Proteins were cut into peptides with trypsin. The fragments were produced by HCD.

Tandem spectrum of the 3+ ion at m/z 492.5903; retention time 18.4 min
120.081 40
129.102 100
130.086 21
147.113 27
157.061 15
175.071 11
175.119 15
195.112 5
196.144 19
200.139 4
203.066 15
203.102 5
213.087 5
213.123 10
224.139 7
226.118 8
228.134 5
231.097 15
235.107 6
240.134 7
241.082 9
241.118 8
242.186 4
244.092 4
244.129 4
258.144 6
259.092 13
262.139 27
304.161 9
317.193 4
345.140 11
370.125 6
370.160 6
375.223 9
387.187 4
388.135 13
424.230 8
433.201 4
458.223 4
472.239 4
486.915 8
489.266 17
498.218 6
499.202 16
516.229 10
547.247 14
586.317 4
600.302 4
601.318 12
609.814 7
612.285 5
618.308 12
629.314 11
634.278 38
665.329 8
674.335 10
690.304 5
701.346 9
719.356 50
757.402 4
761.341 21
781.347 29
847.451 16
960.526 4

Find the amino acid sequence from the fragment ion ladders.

The neutral mass is 1474.749 Da for the 3+ precursor at m/z 492.5903.

Series: y; read from: C-terminus; start: water plus a proton (19.018):
y1 147.113: +128.095 = K
y2 262.139: +115.026 = D
y3 375.223: +113.084 = L/I
y4 489.266: +114.043 = N
y5 618.308: +129.042 = E
y6 719.356: +101.048 = T
y7 847.451: +128.095 = K
y8 960.526: +113.075 = L/I
Final y -> MH+: 515.23 = a gap, not read here

The b series goes from the N-terminus, and its starting value is a proton (1.007):
b2 258.144: +257.137 = a gap that could be E + K, or R + T
b3 387.187: +129.043 = E
b4 516.229: +129.042 = E
b5 629.314: +113.085 = L/I
b6 757.402: +128.088 = K

What the steps support is [257.137]EELKTENLDK; they leave the rest open. Leu and Ile weigh the same, so both are written L.

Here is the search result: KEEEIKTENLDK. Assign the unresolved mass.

257.137 Da is KE, whose residues add up to 257.138.
The peptide's calculated mass is 1474.752 Da.

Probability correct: 99%
Marked peaks: y1-H2O+ at 129.102, y6+ at 719.356, y1+ at 147.113, y2+ at 262.139, y1-NH3+ at 130.086, y4+ at 489.266, y7+ at 847.451, b4-NH3+ at 499.202, int(TE) at 231.097, int(EEE) at 388.135, int(EE) at 259.092, a5+ at 601.318, y5+ at 618.308, int(TEN) at 345.140, b5+ at 629.314, y11++ at 674.335, b4+ at 516.229, int(EE-H2O) at 241.082, y6-H2O+ at 701.346, y3+ at 375.223, b11++ at 665.329, prec-NH3+++ at 486.915, b2-NH3+ at 241.118, y7++ at 424.230, b2-H2O+ at 240.134, y10++ at 609.814, b4-H2O+ at 498.218, b3-NH3+ at 370.160, int(EEE-H2O) at 370.125, b2+ at 258.144, b5-NH3+ at 612.285, int(TE-CO) at 203.102, int(NL) at 228.134, int(TE-H2O) at 213.087, int(NL-CO) at 200.139, y5-H2O+ at 600.302, y4-NH3+ at 472.239, b6+ at 757.402, y2-H2O+ at 244.129, int(IK) at 242.186, y8+ at 960.526, int(EN) at 244.092, b3+ at 387.187, int(TENL) at 458.223